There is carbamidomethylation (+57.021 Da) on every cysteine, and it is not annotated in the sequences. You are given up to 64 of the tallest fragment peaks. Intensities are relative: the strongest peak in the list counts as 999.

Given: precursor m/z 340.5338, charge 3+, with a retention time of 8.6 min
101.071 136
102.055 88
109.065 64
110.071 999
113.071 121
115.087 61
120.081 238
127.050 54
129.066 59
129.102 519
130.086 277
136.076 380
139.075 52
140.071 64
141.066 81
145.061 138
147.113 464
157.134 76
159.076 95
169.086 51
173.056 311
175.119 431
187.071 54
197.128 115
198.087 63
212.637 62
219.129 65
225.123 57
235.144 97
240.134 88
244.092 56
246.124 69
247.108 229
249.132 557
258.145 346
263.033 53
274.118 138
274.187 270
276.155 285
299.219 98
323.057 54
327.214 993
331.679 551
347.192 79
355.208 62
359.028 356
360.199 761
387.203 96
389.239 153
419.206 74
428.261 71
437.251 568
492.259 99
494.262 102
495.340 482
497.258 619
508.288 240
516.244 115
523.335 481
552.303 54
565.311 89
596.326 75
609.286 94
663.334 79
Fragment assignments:
101.071,imm Q
110.071,imm H
175.119,y1
212.637,b4 2+
249.132,y4 2+
299.219,a3
327.214,b3
347.192,y6 2+
360.199,y3
495.340,a5
497.258,y4
523.335,b5
596.326,y5
Peptide matches:
#1 RGLPVHGQR, probability 99%
Calculated mass: 1018.5784 Da
Error: +1.1 ppm
Matched intensity: 42%
Bonds covered: 5 of 8
Source protein: Small ribosomal subunit protein uS13 (rpsM, A0A2A2UIC9)
Neutral mass: 1018.580 Da
Order taken from the database: R1-L3, G7-Q8

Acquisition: Enzymatic digestion was performed using trypsin. Instrument: Orbitrap Exploris 480 (fragmentation by HCD).